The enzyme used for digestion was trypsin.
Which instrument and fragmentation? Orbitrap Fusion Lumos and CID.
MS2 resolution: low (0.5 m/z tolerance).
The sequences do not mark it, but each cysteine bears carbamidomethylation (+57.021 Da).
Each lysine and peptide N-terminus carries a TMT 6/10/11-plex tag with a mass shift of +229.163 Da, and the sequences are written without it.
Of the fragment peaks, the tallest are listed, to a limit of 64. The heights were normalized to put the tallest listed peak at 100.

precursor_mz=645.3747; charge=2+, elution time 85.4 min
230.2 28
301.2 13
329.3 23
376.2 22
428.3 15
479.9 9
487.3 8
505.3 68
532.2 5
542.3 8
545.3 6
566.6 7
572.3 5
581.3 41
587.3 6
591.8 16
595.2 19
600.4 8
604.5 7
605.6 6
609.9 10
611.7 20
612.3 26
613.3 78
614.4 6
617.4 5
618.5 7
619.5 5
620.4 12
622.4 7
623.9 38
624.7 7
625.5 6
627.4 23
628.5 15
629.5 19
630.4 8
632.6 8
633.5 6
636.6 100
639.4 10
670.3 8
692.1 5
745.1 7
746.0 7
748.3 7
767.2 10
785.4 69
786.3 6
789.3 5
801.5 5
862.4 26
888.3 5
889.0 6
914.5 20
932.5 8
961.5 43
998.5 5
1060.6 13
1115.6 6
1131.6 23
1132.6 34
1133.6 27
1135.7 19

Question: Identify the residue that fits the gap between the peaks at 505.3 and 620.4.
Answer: Gap: 115.1 | Match: aspartate (D) | Residue mass: 115.0

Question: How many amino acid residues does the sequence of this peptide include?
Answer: 7 residues in total.

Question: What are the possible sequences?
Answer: VVNQDEK (99%)

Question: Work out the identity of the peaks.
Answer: parent-H2O²⁺ (636.6), b5 (785.4), y2 (505.3), y6 (961.5), y5 (862.4), b1 (329.3), y1 (376.2), b6 (914.5), b2 (428.3), a1 (301.2), y3 (620.4), y2-H2O (487.3), b4 (670.3), b3 (542.3), y4 (748.3), b5 iso1 (786.3)

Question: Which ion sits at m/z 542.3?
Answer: The annotation at m/z 542.3 is b3, which stands for the first 3 residues (VVN), charge 1+.

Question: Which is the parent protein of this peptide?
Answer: Solute carrier organic anion transporter family member 2A1 (Slco2a1, Q00910), residues 543 to 549.